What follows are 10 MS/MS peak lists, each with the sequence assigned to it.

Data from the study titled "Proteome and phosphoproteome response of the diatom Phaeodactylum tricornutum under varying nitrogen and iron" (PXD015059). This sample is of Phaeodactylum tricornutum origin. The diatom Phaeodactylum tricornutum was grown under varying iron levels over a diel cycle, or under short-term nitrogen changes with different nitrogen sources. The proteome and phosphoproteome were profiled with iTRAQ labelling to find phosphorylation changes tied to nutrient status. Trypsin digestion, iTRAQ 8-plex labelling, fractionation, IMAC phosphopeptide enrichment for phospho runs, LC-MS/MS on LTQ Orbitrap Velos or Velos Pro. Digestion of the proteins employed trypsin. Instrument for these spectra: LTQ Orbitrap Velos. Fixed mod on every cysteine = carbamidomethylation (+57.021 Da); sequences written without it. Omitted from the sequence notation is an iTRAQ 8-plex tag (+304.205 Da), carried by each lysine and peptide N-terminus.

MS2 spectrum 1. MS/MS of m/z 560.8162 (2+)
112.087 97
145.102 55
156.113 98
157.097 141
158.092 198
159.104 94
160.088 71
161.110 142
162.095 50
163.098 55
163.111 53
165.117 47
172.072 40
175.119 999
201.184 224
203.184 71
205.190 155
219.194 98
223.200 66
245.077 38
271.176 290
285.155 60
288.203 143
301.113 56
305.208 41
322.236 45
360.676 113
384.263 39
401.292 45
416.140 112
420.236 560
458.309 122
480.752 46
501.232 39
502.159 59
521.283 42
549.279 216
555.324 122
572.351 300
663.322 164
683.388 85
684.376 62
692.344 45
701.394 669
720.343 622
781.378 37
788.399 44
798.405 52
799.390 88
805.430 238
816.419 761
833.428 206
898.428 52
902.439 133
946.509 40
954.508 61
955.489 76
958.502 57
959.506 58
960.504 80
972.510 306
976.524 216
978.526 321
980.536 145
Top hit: DENGLLR (95%)
Modified residues: only the fixed ones
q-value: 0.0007
Annotation:
112.087	immonium R-17
158.092	y1-17
172.072	int. NG
175.119	y1
271.176	y2-17
285.155	int. NGL
288.203	y2
301.113	int. ENG
384.263	y3-17
401.292	y3
420.236	b1
458.309	y4
521.283	a2
549.279	b2
555.324	y5-17
572.351	y5
663.322	b3
683.388	y6-18
684.376	y6-17
701.394	y6
720.343	b4
805.430	a5
833.428	b5
946.509	b6

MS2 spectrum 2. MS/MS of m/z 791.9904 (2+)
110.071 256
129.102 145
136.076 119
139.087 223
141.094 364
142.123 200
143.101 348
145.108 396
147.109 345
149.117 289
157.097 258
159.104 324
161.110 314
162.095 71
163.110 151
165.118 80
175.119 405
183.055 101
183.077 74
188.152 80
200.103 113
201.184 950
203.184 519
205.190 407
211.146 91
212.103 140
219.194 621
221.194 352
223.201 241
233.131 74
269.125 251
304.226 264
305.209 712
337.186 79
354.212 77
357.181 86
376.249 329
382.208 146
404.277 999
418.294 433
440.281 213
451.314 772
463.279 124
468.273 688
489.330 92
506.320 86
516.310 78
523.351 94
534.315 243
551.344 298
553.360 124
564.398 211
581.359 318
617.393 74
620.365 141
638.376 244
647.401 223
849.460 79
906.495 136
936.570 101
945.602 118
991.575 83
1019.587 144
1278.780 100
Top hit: VFSPNGLLK (99%)
Modified residues: only the fixed ones
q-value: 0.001
Annotation:
305.209	tag ion
382.208	int. PNGL
404.277	b1
451.314	y1
523.351	a2
551.344	b2
564.398	y2
620.365	b3-18
638.376	b3
849.460	b5
906.495	b6
945.602	y6
991.575	a7
1019.587	b7

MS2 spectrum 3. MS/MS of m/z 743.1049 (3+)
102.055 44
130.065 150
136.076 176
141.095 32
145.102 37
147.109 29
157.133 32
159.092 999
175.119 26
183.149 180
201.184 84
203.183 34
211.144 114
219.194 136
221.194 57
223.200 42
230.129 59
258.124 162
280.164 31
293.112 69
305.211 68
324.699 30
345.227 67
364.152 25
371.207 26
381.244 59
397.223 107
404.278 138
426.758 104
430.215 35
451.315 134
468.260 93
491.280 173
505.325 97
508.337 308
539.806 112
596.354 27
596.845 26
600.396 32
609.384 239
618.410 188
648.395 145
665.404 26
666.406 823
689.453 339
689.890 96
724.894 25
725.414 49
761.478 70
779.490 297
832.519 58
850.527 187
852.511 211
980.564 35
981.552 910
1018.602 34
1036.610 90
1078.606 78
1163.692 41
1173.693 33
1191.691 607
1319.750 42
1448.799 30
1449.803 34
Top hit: VTIAYEPIWAIGTGK (99%)
Modified residues: only the fixed ones
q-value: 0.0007
Annotation:
102.055	immonium E
136.076	immonium Y
159.092	immonium W
183.149	int. PI-28
211.144	int. PI
230.129	int. WA-28
258.124	int. WA
293.112	int. YE
305.211	tag ion
324.699	y4-18^2+
364.152	int. AYE
371.207	int. IWA
381.244	y5-18^2+
397.223	int. PIW
404.278	b1
451.315	y1
468.260	int. PIWA
505.325	b2
508.337	y2
600.396	b3-18
609.384	y3
618.410	b3
648.395	y4-18
666.406	y4
689.453	b4
761.478	y5-18
779.490	y5
832.519	y6-18
850.527	y6
852.511	b5
981.552	b6
1018.602	y7-18
1036.610	y7
1078.606	b7
1163.692	a8
1191.691	b8
1448.799	b10
1449.803	b10 13C

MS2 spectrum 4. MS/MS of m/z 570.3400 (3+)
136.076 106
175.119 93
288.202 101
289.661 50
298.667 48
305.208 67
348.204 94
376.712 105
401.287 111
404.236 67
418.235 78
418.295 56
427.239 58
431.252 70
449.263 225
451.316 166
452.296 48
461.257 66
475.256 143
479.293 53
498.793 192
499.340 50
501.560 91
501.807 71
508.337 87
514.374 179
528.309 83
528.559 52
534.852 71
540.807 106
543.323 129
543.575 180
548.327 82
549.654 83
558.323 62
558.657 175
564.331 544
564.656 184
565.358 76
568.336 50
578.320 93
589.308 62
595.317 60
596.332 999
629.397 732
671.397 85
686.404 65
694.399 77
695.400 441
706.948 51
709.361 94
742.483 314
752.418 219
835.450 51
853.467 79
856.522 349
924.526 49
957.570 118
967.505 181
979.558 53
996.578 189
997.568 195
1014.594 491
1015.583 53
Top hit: GSFVGTNLDLILR (90%)
Modified residues: only the fixed ones
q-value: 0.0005
Annotation:
175.119	y1
288.202	y2
401.287	y3
431.252	b2-18
449.263	b2
479.293	y8^2+
498.793	y9-18^2+
514.374	y4
548.327	y10-18^2+
564.331	precursor-18^3+
564.656	precursor-17^3+
568.336	a3
578.320	b3-18
596.332	b3
629.397	y5
695.400	b4
742.483	y6
752.418	b5
835.450	b6-18
853.467	b6
856.522	y7
957.570	y8
967.505	b7
996.578	y9-18
997.568	y9-17
1014.594	y9

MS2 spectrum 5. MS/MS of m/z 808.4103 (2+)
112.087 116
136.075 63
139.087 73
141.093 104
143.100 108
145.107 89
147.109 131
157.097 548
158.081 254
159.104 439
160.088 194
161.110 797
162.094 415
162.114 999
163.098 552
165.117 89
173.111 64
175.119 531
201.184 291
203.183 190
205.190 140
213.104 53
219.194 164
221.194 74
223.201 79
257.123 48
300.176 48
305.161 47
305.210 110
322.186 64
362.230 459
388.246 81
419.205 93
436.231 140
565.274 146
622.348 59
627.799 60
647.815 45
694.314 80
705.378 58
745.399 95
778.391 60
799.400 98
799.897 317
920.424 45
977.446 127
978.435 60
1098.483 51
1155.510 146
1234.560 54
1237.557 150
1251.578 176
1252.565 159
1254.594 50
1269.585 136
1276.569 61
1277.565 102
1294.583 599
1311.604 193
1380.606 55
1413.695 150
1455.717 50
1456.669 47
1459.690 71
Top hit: GPYGSREENFR (99%)
Modified residues: only the fixed ones
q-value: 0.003
Annotation:
112.087	immonium R-17
136.075	immonium Y
175.119	y1
305.161	y2-17
305.210	tag ion
322.186	y2
362.230	b1
419.205	y3-17
436.231	y3
565.274	y4
622.348	b3
627.799	y10^2+
647.815	b9^2+
694.314	y5
799.400	precursor-18^2+
799.897	precursor-17^2+
920.424	y7-17
977.446	y8-17
1237.557	y10-17
1254.594	y10

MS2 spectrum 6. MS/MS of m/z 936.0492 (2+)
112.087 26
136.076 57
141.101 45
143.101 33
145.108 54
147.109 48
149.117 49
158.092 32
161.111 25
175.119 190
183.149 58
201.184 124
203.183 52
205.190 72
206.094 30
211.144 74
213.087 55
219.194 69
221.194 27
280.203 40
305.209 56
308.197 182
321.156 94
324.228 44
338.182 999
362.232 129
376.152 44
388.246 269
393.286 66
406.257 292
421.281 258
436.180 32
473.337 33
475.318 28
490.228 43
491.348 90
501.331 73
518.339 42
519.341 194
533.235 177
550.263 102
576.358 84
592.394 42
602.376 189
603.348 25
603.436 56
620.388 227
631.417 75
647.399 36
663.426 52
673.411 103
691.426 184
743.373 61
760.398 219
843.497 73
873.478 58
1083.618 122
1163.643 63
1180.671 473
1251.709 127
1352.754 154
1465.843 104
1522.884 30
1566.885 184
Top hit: TLTAPPILPLPDYR (99%)
Modified residues: only the fixed ones
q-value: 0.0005
Annotation:
112.087	immonium R-17
136.076	immonium Y
158.092	y1-17
175.119	y1
183.149	int. PI-28
211.144	int. PI
213.087	int. PD
308.197	int. PPI
321.156	y2-17
324.228	int. PIL
338.182	y2
376.152	int. PDY
406.257	b1
421.281	int. PPIL
436.180	y3-17
491.348	a2
501.331	b2-18
519.341	b2
533.235	y4-17
550.263	y4
592.394	a3
602.376	b3-18
620.388	b3
631.417	int. PPILPL
673.411	b4-18
691.426	b4
743.373	y6-17
760.398	y6
873.478	y7
1083.618	y9
1163.643	y10-17
1180.671	y10
1251.709	y11
1352.754	y12
1465.843	y13

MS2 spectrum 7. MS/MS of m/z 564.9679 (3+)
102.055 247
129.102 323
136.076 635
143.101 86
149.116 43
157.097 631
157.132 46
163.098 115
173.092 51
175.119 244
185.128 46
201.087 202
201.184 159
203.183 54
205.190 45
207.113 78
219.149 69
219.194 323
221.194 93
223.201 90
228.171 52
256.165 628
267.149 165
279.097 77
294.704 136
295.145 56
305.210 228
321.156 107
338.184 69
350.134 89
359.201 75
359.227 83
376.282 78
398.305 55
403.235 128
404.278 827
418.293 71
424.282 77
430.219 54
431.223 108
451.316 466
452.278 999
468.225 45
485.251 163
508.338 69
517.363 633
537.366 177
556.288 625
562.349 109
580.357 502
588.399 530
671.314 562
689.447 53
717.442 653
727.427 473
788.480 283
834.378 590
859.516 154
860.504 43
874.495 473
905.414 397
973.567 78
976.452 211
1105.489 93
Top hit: VLAEAAYDAFYR (99%)
Modified residues: only the fixed ones
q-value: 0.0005
Annotation:
102.055	immonium E
136.076	immonium Y
157.132	int. LA-28
173.092	int. AE-28
175.119	y1
185.128	int. LA
201.087	int. AE
279.097	int. YD
305.210	tag ion
321.156	y2-17
338.184	y2
350.134	int. AYD
376.282	a1
404.278	b1
468.225	y3-17
485.251	y3
517.363	b2
556.288	y4
588.399	b3
671.314	y5
689.447	a4
717.442	b4
788.480	b5
834.378	y6
859.516	b6
905.414	y7
976.452	y8
1105.489	y9

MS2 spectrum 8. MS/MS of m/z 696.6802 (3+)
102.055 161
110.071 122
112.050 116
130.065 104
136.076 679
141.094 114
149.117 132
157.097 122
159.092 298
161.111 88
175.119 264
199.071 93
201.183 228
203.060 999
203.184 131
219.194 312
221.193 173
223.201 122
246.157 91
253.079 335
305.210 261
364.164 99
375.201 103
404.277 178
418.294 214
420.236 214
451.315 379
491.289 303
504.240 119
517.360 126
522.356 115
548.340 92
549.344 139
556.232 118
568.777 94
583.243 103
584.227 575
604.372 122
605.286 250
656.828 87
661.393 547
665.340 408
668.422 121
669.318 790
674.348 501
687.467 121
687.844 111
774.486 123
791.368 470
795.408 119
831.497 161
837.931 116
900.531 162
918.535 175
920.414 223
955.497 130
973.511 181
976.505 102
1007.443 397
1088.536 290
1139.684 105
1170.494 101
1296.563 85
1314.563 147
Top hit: WLGIGSYSEWTEEAR (99%)
Modified residues: only the fixed ones
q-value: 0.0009
Annotation:
102.055	immonium E
136.076	immonium Y
159.092	immonium W
175.119	y1
246.157	y2
305.210	tag ion
375.201	y3
491.289	b1
504.240	y4
604.372	b2
605.286	y5
661.393	b3
774.486	b4
791.368	y6
831.497	b5
900.531	b6-18
918.535	b6
920.414	y7
1007.443	y8
1170.494	y9
1296.563	y11-18
1314.563	y11

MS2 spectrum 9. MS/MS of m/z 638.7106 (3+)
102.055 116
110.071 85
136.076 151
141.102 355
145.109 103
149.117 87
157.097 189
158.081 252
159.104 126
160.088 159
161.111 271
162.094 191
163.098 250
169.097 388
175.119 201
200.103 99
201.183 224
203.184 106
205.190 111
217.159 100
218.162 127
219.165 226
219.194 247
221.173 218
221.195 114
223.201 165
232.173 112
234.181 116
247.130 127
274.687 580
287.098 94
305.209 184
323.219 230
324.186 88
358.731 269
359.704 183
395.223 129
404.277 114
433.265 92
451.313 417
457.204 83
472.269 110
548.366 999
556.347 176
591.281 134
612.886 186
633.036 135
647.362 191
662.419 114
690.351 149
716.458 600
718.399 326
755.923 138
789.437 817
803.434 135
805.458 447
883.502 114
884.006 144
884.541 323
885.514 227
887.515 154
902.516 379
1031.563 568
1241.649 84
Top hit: VLRPGGQVIVSQSNR (90%)
Modified residues: only the fixed ones
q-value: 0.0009
Annotation:
175.119	y1
305.209	tag ion
404.277	b1
556.347	b8^2+
591.281	y5
612.886	b9^2+
633.036	precursor-17^3+
662.419	b10^2+
690.351	y6
755.923	y14^2+
803.434	y7
902.516	y8
1241.649	y12

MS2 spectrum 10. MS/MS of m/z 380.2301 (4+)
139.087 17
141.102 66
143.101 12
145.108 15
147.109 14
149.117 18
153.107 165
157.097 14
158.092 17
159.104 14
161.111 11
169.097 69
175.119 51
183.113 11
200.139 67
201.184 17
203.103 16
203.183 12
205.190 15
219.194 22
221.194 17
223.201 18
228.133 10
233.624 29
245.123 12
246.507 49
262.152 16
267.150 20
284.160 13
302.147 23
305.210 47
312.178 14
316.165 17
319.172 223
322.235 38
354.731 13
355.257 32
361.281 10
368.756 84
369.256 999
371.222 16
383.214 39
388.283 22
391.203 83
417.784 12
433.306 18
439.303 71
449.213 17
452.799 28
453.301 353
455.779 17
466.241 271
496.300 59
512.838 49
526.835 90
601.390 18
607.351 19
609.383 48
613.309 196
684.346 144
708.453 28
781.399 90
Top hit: KPAFFGSR (99%)
Modified residues: only the fixed ones
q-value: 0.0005
Annotation:
141.102	int. PA-28
158.092	y1-17
169.097	int. PA
175.119	y1
233.624	y4^2+
245.123	y2-17
262.152	y2
302.147	y3-17
305.210	tag ion
316.165	int. PAF
319.172	y3
369.256	b1^2+
391.203	y7^2+
417.784	b2^2+
449.213	y4-17
453.301	b3^2+
466.241	y4
526.835	b4^2+
613.309	y5
684.346	y6
781.399	y7